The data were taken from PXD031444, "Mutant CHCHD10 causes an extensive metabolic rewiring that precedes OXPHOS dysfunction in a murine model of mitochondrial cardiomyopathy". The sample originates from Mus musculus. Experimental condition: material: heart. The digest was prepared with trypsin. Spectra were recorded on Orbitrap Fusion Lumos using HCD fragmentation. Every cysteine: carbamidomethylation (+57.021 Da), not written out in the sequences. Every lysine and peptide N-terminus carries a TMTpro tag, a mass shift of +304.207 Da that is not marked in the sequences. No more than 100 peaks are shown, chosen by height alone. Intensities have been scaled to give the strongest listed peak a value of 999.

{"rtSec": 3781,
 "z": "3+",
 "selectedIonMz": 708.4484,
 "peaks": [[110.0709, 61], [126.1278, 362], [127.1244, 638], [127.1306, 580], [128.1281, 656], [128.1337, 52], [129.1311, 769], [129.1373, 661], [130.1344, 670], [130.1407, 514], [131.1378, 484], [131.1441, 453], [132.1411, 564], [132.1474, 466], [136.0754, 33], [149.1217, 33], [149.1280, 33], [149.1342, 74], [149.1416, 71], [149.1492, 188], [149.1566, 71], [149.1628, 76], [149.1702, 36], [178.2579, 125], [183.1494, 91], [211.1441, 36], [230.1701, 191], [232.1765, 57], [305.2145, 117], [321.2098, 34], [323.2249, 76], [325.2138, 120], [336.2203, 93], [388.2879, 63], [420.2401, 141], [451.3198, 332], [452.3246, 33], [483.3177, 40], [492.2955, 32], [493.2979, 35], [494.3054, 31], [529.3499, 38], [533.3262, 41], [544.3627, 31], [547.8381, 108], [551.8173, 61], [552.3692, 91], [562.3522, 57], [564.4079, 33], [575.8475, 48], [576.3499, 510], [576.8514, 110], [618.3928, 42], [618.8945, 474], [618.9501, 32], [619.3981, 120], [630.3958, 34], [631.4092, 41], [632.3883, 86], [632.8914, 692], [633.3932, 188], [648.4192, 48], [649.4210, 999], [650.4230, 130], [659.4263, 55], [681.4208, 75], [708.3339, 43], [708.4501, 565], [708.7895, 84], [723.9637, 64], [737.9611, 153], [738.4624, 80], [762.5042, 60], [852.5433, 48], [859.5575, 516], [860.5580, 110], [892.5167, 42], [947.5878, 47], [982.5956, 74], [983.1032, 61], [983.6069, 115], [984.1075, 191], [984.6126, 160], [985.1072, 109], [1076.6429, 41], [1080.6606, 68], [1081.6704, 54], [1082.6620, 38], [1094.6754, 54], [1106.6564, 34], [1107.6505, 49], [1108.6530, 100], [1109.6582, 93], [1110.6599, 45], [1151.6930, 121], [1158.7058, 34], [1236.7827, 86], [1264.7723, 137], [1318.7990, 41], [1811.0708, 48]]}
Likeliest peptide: DIKEGIPLPTK (confidence 0.99)
Modifications: only the fixed ones
Calculated mass: 2122.3183 Da
Precursor error: +2.4 ppm
Cleavages seen: 10 of 10
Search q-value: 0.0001
Protein's organism: Mus musculus
Measured neutral mass: 2122.323 Da
Identified fragments:
126.1278	reporter
127.1244	reporter
127.1306	reporter
128.1281	reporter
128.1337	reporter
129.1311	reporter
129.1373	reporter
130.1344	reporter
130.1407	reporter
131.1378	reporter
131.1441	reporter
132.1411	reporter
132.1474	reporter
183.1494	int. IP-CO
211.1441	int. IP
305.2145	whole tag
325.2138	y3²⁺
420.2401	b1
451.3198	y1
452.3246	y1 isotope
483.3177	b3²⁺
533.3262	b2
547.8381	b4²⁺
552.3692	y2
562.3522	int. KE
576.3499	b5²⁺
576.8514	b5²⁺ isotope
631.4092	y3-H2O
632.3883	y3-NH3
632.8914	b6²⁺
633.3932	b6²⁺ isotope
649.4210	y3
650.4230	y3 isotope
681.4208	b7²⁺
708.4501	prec³⁺
708.7895	prec³⁺ isotope
737.9611	b8²⁺
738.4624	b8²⁺ isotope
762.5042	y4
852.5433	y10²⁺
859.5575	y5
860.5580	y5 isotope
1094.6754	b4
1151.6930	b5
1158.7058	y8
1236.7827	a6
1264.7723	b6